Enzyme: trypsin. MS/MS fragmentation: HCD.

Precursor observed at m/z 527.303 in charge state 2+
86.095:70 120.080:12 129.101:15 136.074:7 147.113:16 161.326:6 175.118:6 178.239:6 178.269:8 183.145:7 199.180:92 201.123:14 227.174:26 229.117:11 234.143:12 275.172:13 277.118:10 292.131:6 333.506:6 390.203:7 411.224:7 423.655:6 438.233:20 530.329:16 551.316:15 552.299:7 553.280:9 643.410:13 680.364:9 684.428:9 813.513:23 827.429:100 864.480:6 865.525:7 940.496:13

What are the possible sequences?
IIFEIYQK (99%)

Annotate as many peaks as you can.
827.43,y6
199.18,a2
86.10,L/I immonium
227.17,b2
438.23,y3
147.11,y1
551.32,y4
129.10,y1-H2O
275.17,y2
120.08,F immonium
277.12,int FE
680.36,y5
390.20,int IFE
136.07,Y immonium

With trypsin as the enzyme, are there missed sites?
It has none.

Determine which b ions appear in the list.
b2.